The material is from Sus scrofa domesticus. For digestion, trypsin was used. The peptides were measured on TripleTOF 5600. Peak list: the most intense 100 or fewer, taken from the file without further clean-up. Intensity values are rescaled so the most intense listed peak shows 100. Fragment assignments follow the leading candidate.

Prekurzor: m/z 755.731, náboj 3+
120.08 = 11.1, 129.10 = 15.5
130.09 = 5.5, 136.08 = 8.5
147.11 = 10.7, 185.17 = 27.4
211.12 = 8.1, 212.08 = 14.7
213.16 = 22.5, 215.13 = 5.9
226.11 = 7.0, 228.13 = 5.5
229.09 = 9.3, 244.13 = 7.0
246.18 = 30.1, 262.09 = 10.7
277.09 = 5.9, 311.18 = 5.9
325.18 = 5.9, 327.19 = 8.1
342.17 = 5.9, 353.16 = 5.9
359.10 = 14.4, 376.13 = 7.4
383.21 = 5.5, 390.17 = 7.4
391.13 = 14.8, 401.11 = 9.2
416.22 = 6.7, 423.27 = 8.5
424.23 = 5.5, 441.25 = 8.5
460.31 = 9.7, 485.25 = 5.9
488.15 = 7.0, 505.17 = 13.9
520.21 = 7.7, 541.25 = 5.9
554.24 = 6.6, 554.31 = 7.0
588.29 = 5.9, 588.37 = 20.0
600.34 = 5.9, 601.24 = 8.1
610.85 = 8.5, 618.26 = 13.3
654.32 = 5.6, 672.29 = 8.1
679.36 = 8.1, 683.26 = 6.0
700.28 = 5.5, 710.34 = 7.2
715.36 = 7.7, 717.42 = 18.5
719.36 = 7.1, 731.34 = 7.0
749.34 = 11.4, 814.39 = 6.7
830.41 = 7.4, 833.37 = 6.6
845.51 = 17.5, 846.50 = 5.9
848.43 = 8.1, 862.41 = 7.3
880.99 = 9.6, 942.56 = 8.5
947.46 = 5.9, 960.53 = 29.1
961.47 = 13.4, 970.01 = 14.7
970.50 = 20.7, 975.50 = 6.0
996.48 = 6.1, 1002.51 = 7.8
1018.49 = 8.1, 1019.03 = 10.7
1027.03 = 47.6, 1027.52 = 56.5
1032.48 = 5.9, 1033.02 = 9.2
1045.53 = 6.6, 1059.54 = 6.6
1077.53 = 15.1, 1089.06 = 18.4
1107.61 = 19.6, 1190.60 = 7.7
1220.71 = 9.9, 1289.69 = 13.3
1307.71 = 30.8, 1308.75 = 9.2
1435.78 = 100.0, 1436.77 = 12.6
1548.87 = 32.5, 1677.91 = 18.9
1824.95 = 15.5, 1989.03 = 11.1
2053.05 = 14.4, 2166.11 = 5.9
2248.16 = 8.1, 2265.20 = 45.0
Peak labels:
| m/z | ion |
|---|---|
| 120.08 | Imm-F |
| 129.10 | y1-H2O |
| 130.09 | y1-NH3 |
| 147.11 | y1 |
| 185.17 | a2 |
| 213.16 | b2 |
| 228.13 | int. LN |
| 229.09 | int. NN |
| 244.13 | int. DK |
| 246.18 | y2 |
| 262.09 | int. NM(ox) |
| 390.17 | int. M(ox)EI |
| 391.13 | int. NM(ox)E |
| 423.27 | y8(2+) |
| 441.25 | b4 |
| 460.31 | y4 |
| 505.17 | int. NNM(ox)E |
| 554.31 | y10(2+) |
| 588.29 | b5 |
| 588.37 | y6 |
| 610.85 | y11(2+) |
| 700.28 | b6-NH3 |
| 717.42 | y7 |
| 830.41 | b7 |
| 845.51 | y8 |
| 960.53 | y9 |
| 961.47 | y18-NH3(2+) |
| 970.01 | y18(2+) |
| 1018.49 | y19-NH3(2+) |
| 1027.03 | y19(2+) |
| 1107.61 | y10 |
| 1220.71 | y11 |
| 1289.69 | y12-H2O |
| 1307.71 | y12 |
| 1435.78 | y14 |
| 1548.87 | y15 |
| 1677.91 | y16 |
| 1824.95 | y17 |
| 1989.03 | y19-CH4SO |
| 2053.05 | y19 |
| 2166.11 | y20 |
| 2265.20 | precursor |
Best hit: VLNNM(ox)EIGASLFDKEGATIVK
Match probability: 0.99
Molecular formula: C99H165N25O33S
Monoisotopic mass: 2264.1722 Da
Bonds covered: 17 of 20
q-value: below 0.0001
Protein: Phosphoglycerate kinase 2 (PGK2, Q6RI85)
Location: 247-267
Order not fixed by the main ion series: G8-A9, G16-A17, T18-I19